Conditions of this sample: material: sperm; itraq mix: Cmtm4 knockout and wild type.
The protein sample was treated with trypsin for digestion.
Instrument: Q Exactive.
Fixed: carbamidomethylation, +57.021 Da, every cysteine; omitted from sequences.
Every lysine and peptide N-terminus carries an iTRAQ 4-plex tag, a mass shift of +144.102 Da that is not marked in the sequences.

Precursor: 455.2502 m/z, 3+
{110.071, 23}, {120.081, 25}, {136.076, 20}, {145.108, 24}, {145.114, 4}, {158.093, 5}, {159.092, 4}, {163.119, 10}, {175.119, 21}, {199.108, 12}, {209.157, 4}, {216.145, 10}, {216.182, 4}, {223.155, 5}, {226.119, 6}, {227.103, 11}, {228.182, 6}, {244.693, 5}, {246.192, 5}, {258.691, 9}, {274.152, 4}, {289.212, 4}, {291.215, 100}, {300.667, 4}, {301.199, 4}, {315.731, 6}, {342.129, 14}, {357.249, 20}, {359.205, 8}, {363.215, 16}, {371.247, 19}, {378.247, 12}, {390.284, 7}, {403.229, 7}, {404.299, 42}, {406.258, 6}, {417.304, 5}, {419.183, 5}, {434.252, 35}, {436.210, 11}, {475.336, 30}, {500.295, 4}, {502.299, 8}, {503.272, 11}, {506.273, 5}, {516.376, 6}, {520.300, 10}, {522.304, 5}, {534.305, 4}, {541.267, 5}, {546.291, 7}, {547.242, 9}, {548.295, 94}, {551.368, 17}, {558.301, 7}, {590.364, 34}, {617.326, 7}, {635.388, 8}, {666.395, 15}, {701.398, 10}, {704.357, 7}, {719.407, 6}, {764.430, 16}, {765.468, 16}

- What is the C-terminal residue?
  It is lysine (K).

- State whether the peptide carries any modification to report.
  None.

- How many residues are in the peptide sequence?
  10 residues in total.

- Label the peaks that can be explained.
  120.081,F immonium
145.108,intact tag
199.108,internal PE-CO
216.145,b(1)
227.103,internal PE
291.215,y(1)
342.129,internal PED
363.215,b(2)
404.299,y(2)
406.258,a(3)
434.252,b(3)
475.336,y(3)
520.300,a(4)
548.295,b(4)
590.364,y(4)
701.398,y(5)-H2O
719.407,y(5)

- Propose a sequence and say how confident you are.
  1. AFANPEDALK (90%)

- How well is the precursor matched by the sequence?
  The error is -7.3 ppm relative to the theoretical m/z of 455.2535.